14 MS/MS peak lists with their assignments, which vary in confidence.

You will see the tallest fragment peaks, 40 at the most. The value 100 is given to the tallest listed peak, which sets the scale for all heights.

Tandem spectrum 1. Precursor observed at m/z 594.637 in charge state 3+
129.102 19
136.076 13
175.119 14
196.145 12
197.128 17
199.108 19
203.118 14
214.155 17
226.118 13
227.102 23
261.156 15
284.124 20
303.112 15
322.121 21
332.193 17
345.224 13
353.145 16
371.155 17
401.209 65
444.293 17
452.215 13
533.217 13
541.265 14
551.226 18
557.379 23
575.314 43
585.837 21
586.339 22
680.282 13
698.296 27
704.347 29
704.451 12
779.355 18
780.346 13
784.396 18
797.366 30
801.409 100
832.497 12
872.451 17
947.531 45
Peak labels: y2 at 261.16, y3 at 332.19, y6 at 575.31, y8 at 801.41, y8²⁺ at 401.21, y9 at 872.45, b2 at 322.12, b4 at 551.23, b5 at 698.30, b6 at 797.37, y1-H2O at 129.10, b4-H2O at 533.22, b5-H2O at 680.28, b6-H2O at 779.36, b6-NH3 at 780.35, int(PE-CO) at 199.11, int(PE) at 227.10, int(PEG) at 284.12, int(PEGS) at 371.16, int(PEGSVA) at 541.27
Best match: (carb)-FMQTFVLAPEGSVANK (leaning, 80%)

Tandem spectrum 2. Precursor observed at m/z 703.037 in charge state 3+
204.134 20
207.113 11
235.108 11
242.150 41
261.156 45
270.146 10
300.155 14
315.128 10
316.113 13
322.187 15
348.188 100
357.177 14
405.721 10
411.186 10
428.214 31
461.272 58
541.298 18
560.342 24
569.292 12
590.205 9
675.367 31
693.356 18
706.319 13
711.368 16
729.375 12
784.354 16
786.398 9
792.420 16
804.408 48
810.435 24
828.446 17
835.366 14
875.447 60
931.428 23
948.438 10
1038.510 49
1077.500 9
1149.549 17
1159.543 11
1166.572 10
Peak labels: no ion series assigned
Best match: not identified

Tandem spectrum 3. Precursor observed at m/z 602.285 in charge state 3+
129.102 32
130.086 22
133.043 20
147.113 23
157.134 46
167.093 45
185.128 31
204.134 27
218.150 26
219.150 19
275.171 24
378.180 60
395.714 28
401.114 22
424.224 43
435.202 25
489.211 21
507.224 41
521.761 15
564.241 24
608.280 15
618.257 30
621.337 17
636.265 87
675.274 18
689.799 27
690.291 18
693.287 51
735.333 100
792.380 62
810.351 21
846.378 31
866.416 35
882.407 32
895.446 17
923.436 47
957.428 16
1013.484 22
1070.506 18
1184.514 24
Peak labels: y1 at 147.11, y2 at 218.15, y3 at 378.18, y4 at 507.22, y5 at 636.27, y6 at 735.33, y7 at 882.41, y9²⁺ at 564.24, y10 at 1184.51, y11²⁺ at 689.80, y14²⁺ at 846.38, b2 at 185.13, b5 at 621.34, b8 at 923.44, b9 at 1070.51, y1-H2O at 129.10, y1-NH3 at 130.09, y4-H2O at 489.21, y5-H2O at 618.26, a2 at 157.13, a8 at 895.45, C(cam) immonium at 133.04
Best match: LAELH(cam)GNMFVEEC(cam)AK (fairly confident, 85%)
Stretches of unproven order: E3-L4, N7-M8

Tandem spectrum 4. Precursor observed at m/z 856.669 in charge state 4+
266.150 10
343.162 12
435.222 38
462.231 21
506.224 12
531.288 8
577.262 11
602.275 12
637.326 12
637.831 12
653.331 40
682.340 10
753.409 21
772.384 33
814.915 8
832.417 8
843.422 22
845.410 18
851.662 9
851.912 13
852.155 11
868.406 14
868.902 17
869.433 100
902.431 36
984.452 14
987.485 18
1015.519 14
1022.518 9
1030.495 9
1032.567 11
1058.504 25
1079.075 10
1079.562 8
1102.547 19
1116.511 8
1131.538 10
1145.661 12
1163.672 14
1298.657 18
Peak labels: y6 at 772.38, y7 at 869.43, y7²⁺ at 435.22, y8 at 984.45, y9 at 1131.54, b9-H2O at 845.41, p-H2O⁴⁺ at 851.91, p-NH3⁴⁺ at 852.16
Best match: SVNYAAGLSPYADKGKC(cam)GLPEIFDPPEELER via the M+1 peak (tentative, 50%) or SVN(deam)YAAGLSPYADKGKC(cam)GLPEIFDPPEELER (doubtful, 10%)
Deamidation and a 13C precursor both add about 1 Da.

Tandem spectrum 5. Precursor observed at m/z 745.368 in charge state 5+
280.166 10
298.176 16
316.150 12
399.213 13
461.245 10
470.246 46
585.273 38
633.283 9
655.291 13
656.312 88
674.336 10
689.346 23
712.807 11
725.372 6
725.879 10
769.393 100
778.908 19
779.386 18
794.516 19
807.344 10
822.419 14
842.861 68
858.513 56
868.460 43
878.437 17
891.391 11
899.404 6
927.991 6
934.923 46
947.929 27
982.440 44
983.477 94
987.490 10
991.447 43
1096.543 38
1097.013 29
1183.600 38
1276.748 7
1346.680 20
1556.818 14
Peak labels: y3 at 399.21, y4 at 470.25, y5 at 585.27, y6 at 656.31, y7 at 769.39, y8 at 868.46, y9 at 983.48, y11 at 1183.60, y12 at 1346.68, y14 at 1556.82, y14²⁺ at 778.91, y15²⁺ at 822.42, b17²⁺ at 934.92, int(PLS-H2O) at 280.17, int(PLS) at 298.18, int(SLD) at 316.15, int(PLYSLD) at 689.35
Best match: ALASDFPHISAC(cam)AHEFNPLSPLYSLDVLADASHR via the M+1 peak (fairly confident, 90%)
Stretches of unproven order: A1-N17, P18-L19, P21-L22, S24-L25, S32-R34

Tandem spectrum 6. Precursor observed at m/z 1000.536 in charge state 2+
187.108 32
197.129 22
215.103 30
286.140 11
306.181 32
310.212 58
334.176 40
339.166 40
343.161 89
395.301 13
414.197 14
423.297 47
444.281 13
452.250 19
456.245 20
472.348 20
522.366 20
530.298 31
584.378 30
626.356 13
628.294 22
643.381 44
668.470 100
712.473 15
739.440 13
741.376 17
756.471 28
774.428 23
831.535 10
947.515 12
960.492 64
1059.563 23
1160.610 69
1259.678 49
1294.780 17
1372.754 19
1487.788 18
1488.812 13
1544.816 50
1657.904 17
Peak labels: y4 at 444.28, y6 at 774.43, y8 at 960.49, y9 at 1059.56, y10 at 1160.61, y11 at 1259.68, y12 at 1372.75, y13 at 1487.79, y14 at 1544.82, y15 at 1657.90, b2 at 215.10, b3 at 343.16, b4 at 456.25, b6 at 628.29, b7 at 741.38, a2 at 187.11, int(IGD) at 286.14, int(QIGD) at 414.20
Best match: DVQIGDIVTVGEC(cam)R(me)PLSK (fairly confident, 85%)
Stretches of unproven order: D1-V2, G11-E12, C13-R14, P15-K18

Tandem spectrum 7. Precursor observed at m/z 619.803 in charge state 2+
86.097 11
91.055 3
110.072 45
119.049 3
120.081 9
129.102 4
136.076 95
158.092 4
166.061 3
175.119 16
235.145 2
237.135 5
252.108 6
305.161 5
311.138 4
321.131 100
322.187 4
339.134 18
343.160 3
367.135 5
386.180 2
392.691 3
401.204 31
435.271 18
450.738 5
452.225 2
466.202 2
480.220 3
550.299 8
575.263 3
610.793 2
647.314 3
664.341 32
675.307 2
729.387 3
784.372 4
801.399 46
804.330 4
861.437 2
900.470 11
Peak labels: y1 at 175.12, y2 at 322.19, y3 at 435.27, y4 at 550.30, y5 at 664.34, y6 at 801.40, y6²⁺ at 401.20, y7 at 900.47, y7²⁺ at 450.74, b2 at 339.13, b4 at 575.26, b6 at 804.33, y1-NH3 at 158.09, y2-NH3 at 305.16, y5-NH3 at 647.31, y6-NH3 at 784.37, y6-NH3²⁺ at 392.69, a2 at 311.14, p-H2O²⁺ at 610.79, int(VH) at 237.14, int(HN) at 252.11, int(NDI) at 343.16, int(HND) at 367.14, int(VHND) at 466.20, int(HNDI) at 480.22, L/I immonium at 86.10, H immonium at 110.07, F immonium at 120.08, Y immonium at 136.08
Best match: (fo)-FYVHNDIFR (fairly confident, 85%)
Stretches of unproven order: F1-Y2

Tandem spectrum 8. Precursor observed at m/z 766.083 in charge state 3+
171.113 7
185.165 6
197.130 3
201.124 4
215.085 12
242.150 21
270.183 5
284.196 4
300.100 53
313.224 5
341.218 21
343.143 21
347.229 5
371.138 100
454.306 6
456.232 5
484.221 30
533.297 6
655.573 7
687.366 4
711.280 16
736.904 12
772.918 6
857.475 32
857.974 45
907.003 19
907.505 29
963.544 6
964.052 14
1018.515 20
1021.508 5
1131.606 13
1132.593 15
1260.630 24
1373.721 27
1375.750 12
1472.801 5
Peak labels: y3 at 347.23, y5 at 533.30, y9 at 1018.52, y10 at 1131.61, y11 at 1260.63, y12 at 1373.72, y12²⁺ at 687.37, y13 at 1472.80, y13²⁺ at 736.90, y16²⁺ at 857.48, y17²⁺ at 907.00, y18²⁺ at 963.54, b3 at 300.10, b4 at 371.14, b5 at 484.22, b14-NH3 at 1375.75, a2 at 215.09, a4 at 343.14, int(GL) at 171.11, int(SI) at 201.12, int(GAL) at 242.15, int(LVG) at 270.18, int(ALV) at 284.20, int(VGAL) at 341.22, y16²⁺ 13C at 857.97, y17²⁺ 13C at 907.51, y18²⁺ 13C at 964.05
Best match: C(pyrocam)VGALVGLAVLELNNKEADSIK (leaning, 70%)

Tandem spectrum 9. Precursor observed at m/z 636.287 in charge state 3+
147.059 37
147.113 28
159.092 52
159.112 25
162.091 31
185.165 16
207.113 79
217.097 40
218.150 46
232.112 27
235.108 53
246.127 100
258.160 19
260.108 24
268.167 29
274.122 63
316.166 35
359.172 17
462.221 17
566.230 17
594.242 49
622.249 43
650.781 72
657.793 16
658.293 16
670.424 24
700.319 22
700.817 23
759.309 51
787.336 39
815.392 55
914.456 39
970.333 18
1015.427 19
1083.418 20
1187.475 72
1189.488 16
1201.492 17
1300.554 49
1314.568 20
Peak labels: no ion series assigned
Best match: no peptide assigned

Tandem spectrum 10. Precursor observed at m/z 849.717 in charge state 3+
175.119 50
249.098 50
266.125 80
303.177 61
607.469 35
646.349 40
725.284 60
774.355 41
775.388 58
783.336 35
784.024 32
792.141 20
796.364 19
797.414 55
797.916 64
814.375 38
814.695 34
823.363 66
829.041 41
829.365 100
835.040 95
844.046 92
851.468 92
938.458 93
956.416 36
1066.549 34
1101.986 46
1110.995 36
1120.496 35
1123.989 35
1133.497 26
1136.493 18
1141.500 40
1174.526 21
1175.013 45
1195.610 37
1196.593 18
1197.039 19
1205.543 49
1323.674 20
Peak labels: y1 at 175.12, y2 at 303.18, y5 at 646.35, y6 at 775.39, y7 at 938.46, y8 at 1066.55, y9 at 1195.61, y10 at 1323.67, y12²⁺ at 796.36, y18²⁺ at 1141.50, y19²⁺ at 1205.54, b2 at 266.13, b8 at 956.42, y19-NH3²⁺ at 1197.04, b2-NH3 at 249.10, b7-H2O at 823.36, p-NH3³⁺ at 844.05
Best match: HQEGEIFDTEKEKYEITEQR + a calcium ion in place of two protons (+37.947 Da) (site open) (fairly confident, 90%)

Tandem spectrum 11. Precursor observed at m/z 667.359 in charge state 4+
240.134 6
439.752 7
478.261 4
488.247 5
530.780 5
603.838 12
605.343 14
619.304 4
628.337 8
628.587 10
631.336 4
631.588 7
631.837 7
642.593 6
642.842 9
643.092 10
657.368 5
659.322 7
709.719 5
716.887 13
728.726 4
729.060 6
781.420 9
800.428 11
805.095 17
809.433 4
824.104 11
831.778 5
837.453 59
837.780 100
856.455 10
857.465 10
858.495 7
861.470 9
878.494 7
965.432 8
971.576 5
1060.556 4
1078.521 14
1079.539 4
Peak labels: y7 at 878.49, y7²⁺ at 439.75, y10²⁺ at 603.84, y12²⁺ at 716.89, y12³⁺ at 478.26, y18³⁺ at 728.73, y20³⁺ at 800.43, y21³⁺ at 824.10, y22³⁺ at 856.46, y22⁴⁺ at 642.59, y7-NH3 at 861.47, y22⁴⁺ 13C at 642.84, y22⁴⁺ 13C2 at 643.09, y18³⁺ 13C at 729.06
Best match: VPASQPRPESK(cam)PESQIPPQRPQR (doubtful, 20%) or (cam)-VPASQPRPESKPESQIPPQRPQR (doubtful, 15%)
Localization is not certain.

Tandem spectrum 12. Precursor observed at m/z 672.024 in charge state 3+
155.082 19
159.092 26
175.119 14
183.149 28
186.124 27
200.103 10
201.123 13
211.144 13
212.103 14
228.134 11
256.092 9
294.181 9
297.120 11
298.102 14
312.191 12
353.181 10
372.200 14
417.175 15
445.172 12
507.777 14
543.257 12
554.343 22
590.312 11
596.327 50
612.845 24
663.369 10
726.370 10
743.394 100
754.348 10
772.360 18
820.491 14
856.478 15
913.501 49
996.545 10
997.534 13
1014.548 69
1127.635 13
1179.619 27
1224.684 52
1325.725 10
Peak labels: y1 at 175.12, y5 at 596.33, y6 at 743.39, y6²⁺ at 372.20, y7 at 856.48, y8 at 913.50, y9 at 1014.55, y9²⁺ at 507.78, y10 at 1127.64, y11 at 1224.68, y11²⁺ at 612.85, y12 at 1325.73, y12²⁺ at 663.37, b2 at 200.10, y6-NH3 at 726.37, y9-H2O at 996.55, b3-H2O at 297.12, b3-NH3 at 298.10, b4-NH3 at 445.17, b5-H2O at 543.26, b7-H2O at 772.36, int(PI-CO) at 183.15, int(PI) at 211.14, int(VQ) at 228.13, int(TPI-H2O) at 294.18, int(TPI) at 312.19
Best match: QADFVQTPITGIFGGH(cam)IR (leaning, 70%)

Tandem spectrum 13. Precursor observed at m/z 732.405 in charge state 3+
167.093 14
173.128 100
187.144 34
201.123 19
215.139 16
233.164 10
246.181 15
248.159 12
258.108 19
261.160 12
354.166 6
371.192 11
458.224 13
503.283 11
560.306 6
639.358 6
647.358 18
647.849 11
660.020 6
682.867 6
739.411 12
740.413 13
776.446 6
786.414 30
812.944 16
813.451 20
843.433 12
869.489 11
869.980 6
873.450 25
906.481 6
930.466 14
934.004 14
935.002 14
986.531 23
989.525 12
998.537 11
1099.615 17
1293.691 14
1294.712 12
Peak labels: y2 at 246.18, y5 at 503.28, y7 at 786.41, y8 at 873.45, y9 at 986.53, y10 at 1099.62, y11 at 1293.69, y11²⁺ at 647.36, y12²⁺ at 682.87, y13²⁺ at 739.41, y14²⁺ at 812.94, y15²⁺ at 869.49, y16²⁺ at 934.00, b2 at 201.12, b4 at 458.22, y17-NH3²⁺ at 989.53, b7-H2O at 813.45, a2 at 173.13, int(LF-CO) at 233.16, int(QE) at 258.11, int(LF) at 261.16, int(LQE) at 371.19
Best match: SLQELFLAH(cam)ILSPWGAEVK (leaning, 75%)

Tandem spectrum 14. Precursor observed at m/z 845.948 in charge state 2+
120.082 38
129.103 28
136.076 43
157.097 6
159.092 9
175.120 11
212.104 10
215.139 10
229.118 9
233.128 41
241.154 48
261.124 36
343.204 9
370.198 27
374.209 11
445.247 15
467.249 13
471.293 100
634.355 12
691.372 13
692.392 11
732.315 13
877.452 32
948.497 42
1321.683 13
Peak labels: y4 at 471.29, y5 at 634.36, y6 at 691.37, y7 at 877.45, y8 at 948.50, y11 at 1321.68, b2 at 241.15, b3 at 370.20, b4 at 467.25, y1-H2O at 129.10, int(PN) at 212.10, int(VE) at 229.12, int(PY-CO) at 233.13, int(PY) at 261.12, int(PYI) at 374.21, int(PYIA) at 445.25, Y immonium at 136.08, W immonium at 159.09
Best match: (fo)-IVEPYIAWGYPNLK (fairly confident, 85%)
Stretches of unproven order: I1-V2, Y5-I6, P11-K14

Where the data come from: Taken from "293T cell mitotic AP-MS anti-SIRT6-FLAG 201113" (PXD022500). Sample species: Homo sapiens. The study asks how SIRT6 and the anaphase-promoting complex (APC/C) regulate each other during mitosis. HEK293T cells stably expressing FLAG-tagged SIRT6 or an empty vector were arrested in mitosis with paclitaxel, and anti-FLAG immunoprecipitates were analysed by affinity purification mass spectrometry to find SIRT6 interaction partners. Experimental condition: strain: HEK293T; material: cells; treatment: paclitaxel (mitotic arrest); time: mitosis; medium: DMEM with 10% fetal bovine serum; extract: anti-FLAG immunoprecipitation, in-gel digest. Digestion enzyme: trypsin. These are HCD spectra acquired on Q Exactive HF.